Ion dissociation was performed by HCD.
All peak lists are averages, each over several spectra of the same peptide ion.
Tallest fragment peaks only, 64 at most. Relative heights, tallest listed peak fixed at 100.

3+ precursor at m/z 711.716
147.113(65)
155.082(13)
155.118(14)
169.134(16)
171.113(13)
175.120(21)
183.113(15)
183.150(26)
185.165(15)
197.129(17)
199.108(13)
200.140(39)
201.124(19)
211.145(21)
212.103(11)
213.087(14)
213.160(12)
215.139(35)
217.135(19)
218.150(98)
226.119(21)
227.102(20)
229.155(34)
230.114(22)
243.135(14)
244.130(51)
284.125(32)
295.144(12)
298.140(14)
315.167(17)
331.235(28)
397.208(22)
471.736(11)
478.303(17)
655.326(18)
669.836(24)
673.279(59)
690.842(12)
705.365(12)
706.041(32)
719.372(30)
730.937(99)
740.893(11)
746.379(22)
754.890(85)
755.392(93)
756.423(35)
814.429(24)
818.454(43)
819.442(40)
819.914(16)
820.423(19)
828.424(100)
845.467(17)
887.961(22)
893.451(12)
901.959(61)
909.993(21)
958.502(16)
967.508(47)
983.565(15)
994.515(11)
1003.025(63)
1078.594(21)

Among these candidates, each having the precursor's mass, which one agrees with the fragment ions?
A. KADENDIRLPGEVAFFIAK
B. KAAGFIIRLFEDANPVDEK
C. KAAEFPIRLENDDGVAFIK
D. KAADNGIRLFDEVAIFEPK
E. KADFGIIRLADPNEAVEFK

Pick A, KADENDIRLPGEVAFFIAK. Count of matched b and y ions: 20 for A, 4 for B, 6 for C, 4 for D and 6 for E.

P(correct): 99%
What each peak is: {"147.11": "y1", "155.08": "int PG", "171.11": "int VA", "183.11": "b2-17", "183.15": "int LP-28", "200.14": "b2", "201.12": "y2-17", "211.15": "int LP", "218.15": "y2", "284.13": "int PGE", "295.14": "int FF", "298.14": "b3-17", "315.17": "b3", "331.24": "y3", "397.21": "int LPGE", "471.74": "b8^2", "478.30": "y4", "669.84": "b12^2", "673.28": "b6", "706.04": "precursor-17^3", "719.37": "b13^2", "730.94": "y13^2", "746.38": "b14-17^2", "754.89": "b14^2", "755.39": "b14^2 isotope", "819.91": "b15-17^2", "820.42": "b15-17^2 isotope", "828.42": "b15^2", "845.47": "y15^2", "893.45": "b16-17^2", "901.96": "b16^2", "909.99": "y16^2", "958.50": "b17^2", "967.51": "y17^2", "994.52": "y18-17^2", "1003.03": "y18^2", "1078.59": "y10"}